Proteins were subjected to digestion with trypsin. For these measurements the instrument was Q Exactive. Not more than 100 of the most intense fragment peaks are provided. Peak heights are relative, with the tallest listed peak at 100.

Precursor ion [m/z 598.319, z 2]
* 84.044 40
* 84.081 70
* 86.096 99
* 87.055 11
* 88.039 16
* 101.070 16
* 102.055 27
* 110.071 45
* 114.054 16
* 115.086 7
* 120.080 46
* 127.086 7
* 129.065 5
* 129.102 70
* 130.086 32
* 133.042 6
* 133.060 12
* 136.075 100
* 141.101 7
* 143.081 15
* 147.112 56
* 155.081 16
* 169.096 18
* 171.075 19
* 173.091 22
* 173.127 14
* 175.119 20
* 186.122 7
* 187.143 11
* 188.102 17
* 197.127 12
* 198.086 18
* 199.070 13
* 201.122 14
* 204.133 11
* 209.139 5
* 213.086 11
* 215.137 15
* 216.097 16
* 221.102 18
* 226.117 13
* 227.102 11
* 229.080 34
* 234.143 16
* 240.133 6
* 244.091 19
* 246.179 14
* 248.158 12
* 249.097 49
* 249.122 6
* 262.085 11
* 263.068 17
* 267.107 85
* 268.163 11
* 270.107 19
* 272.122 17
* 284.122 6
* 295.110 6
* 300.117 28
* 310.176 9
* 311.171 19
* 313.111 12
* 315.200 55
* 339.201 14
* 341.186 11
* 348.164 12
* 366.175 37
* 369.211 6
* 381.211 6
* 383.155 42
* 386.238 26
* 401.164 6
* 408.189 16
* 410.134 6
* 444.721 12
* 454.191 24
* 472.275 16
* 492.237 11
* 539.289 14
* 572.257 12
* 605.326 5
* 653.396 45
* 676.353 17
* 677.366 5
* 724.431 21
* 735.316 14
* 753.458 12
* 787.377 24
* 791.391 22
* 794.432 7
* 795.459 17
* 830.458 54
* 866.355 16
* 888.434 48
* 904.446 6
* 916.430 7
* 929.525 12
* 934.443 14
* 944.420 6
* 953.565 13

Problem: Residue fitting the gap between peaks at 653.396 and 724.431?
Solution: The difference is 71.035, which corresponds to alanine (A), residue mass 71.037.

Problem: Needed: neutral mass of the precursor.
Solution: It is 1194.623 Da, since (m/z − 1.00728) × 2 gives that value.

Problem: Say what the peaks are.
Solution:
84.081	imm(K-17)
88.039	imm(D)
114.054	b1
129.102	y1-18
130.086	y1-17
147.112	y1
201.122	y2-17
229.080	b2
240.133	int. AAP
268.163	int. PAV
272.122	a3
300.117	b3
311.171	int. AAPA
315.200	y3
339.201	int. APAV
369.211	y4-17
383.155	b4-18
386.238	y4
401.164	b4
454.191	b5-18
653.396	y7
724.431	y8

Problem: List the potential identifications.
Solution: [+42.0106]-ADATAAPAVAPAK (very high)
Probable co-eluting peptide: M[+15.9949]DFGEEPEVK (2+, m/z 598.76): y2 246.179, b2 263.068, b3 410.134, y4 472.275, y7 787.377, y8 934.443